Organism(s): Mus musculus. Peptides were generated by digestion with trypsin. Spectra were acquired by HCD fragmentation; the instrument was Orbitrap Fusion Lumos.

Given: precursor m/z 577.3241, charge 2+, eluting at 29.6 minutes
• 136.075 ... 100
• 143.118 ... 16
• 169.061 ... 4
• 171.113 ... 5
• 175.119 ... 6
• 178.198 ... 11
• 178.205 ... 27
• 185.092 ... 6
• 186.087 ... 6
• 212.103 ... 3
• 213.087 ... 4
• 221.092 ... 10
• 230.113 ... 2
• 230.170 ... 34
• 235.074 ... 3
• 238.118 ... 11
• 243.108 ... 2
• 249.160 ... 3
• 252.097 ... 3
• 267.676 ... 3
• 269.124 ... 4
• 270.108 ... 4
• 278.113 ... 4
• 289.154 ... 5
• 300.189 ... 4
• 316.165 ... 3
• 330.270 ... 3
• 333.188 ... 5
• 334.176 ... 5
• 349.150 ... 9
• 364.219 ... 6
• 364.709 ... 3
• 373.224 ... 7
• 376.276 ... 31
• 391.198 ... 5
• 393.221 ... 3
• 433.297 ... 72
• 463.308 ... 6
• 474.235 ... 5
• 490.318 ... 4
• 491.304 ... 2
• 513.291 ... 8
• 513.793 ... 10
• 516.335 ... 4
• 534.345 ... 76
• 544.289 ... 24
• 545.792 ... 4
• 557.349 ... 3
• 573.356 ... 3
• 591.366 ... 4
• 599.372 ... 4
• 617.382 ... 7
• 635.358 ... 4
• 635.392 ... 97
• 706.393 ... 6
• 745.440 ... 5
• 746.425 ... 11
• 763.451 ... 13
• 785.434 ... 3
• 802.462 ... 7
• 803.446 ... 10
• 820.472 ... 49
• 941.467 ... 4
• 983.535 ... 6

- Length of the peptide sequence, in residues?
  The peptide has 9 residues.

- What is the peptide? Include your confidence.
  #1 GLYGQTTGK(tmt) (0.99)

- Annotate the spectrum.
  136.075 (Y immonium), 143.118 (a2), 171.113 (b2), 186.087 (int GQ), 212.103 (int QT-H2O), 221.092 (int YG), 230.113 (int QT), 230.170 (intact tag), 316.165 (b3-H2O), 334.176 (b3), 349.150 (int YGQ), 373.224 (y5-H2O 2+), 376.276 (y1), 391.198 (b4), 433.297 (y2), 516.335 (y3-H2O), 534.345 (y3), 617.382 (y4-H2O), 635.392 (y4), 745.440 (y5-H2O), 746.425 (y5-NH3), 763.451 (y5), 802.462 (y6-H2O), 803.446 (y6-NH3), 820.472 (y6), 983.535 (y7)

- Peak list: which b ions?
  b2, b3 and b4.